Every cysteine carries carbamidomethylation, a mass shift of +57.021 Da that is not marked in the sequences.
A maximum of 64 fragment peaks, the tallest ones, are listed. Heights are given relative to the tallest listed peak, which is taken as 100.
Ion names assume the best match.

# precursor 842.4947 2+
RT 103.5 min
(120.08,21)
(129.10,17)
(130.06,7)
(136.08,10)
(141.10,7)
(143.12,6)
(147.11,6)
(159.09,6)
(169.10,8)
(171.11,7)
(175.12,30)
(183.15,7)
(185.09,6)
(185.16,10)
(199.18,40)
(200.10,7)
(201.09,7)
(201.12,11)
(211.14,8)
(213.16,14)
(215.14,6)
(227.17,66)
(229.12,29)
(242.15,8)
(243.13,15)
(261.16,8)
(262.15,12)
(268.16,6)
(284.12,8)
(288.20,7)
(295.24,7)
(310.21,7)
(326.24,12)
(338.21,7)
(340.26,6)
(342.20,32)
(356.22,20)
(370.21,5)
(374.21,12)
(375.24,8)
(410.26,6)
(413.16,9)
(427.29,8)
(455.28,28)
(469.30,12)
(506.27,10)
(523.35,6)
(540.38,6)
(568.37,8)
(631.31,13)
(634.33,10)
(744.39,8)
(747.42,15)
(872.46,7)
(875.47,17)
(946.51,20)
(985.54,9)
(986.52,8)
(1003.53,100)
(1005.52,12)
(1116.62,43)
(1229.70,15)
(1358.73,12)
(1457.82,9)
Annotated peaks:
y1 175.12
y2 262.15
y3 375.24
y4 506.27
y5 634.33
y6 747.42
y7 875.47
y8 946.51
y9 1003.53
y10 1116.62
y11 1229.70
y12 1358.73
y13 1457.82
b2 227.17
b3 326.24
b4 455.28
b5 568.37
a2 199.18
a4 427.29
a5 540.38
internal-LG-CO 143.12
internal-LG 171.11
internal-LV-CO 185.16
internal-AQ 200.10
internal-LS 201.12
internal-LV 213.16
internal-EL-CO 215.14
internal-VE 229.12
internal-QL 242.15
internal-EL 243.13
internal-ELL-H2O 338.21
internal-LVE 342.20
internal-ELL 356.22
internal-QLQ 370.21
Suggested sequence: LLVELLGAQLQMLSR, 0.99
Mods: none
Calculated monoisotopic mass: 1682.9753 Da
Precursor error: -0.3 ppm
Explained intensity: 71%
Bonds covered: 13 of 14
Protein: Putative Regulatory protein Crp (NITMOv2_0106, A0A0K2GKB0)
Protein positions: 117-131
Species: Nitrospira moscoviensis
Measured neutral mass: 1682.975 Da

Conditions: Sample from Nitrospira moscoviensis. Conditions of this sample: run type: fraction series; strain: M-1; genome: NZ_CP011801.1; material: cells; medium: NOB mineral salts medium with nitrite; setting: membrane bioreactor, steady state; extract: soluble protein fraction, high pH reversed-phase fractionated; fraction: high pH fraction 8. The digesting enzyme was trypsin. Acquired on Q Exactive.